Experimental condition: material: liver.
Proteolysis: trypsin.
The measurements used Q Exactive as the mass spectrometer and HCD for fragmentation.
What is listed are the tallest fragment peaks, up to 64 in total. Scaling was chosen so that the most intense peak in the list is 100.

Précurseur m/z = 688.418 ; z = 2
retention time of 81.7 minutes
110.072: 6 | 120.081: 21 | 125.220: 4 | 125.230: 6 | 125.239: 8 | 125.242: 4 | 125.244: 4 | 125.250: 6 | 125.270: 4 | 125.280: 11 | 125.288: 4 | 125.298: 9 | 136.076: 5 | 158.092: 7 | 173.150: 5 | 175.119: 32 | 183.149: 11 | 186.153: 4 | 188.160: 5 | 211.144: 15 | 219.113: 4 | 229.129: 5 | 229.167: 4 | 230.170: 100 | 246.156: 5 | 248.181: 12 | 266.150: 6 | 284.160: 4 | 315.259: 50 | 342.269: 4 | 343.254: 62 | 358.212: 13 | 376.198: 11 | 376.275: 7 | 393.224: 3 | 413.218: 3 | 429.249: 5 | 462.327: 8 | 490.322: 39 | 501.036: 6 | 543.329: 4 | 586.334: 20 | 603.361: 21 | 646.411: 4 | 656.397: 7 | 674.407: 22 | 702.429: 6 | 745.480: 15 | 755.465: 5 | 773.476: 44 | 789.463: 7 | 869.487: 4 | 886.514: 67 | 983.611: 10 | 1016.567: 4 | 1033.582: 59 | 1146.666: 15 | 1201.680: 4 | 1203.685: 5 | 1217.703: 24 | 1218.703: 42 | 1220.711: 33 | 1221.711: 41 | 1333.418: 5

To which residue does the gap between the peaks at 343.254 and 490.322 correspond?
The separation is 147.068, consistent with phenylalanine (F) at residue mass 147.068.

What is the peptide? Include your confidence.
(+229.16)-IFPSVPLFAR
Confidence: 0.99

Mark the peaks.
Imm-F 120.081
y1-NH3+ 158.092
y1+ 175.119
int. PL-CO 183.149
int. PL 211.144
int. FA 219.113
y2-NH3+ 229.129
whole tag 230.170
y2+ 246.156
int. PSV-H2O 266.150
int. PSV 284.160
a1+ 315.259
b1+ 343.254
int. PLF 358.212
y3-NH3+ 376.198
y3+ 393.224
int. PLFA 429.249
a2+ 462.327
b2+ 490.322
y5-NH3+ 586.334
y5+ 603.361
a4+ 646.411
b4-H2O+ 656.397
b4+ 674.407
y6+ 702.429
a5+ 745.480
b5-H2O+ 755.465
b5+ 773.476
y7+ 789.463
y8-NH3+ 869.487
y8+ 886.514
b7+ 983.611
y9+ 1033.582

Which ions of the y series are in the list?
y1, y2, y3, y5, y6, y7, y8 and y9.

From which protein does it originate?
aromatase (CYP4V2, A0A8C5FT33), residues 382 to 391.

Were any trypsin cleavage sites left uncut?
No missed sites.

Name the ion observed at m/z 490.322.
The peak at m/z 490.322 is b2+: the first 2 residues (IF), charge 1+.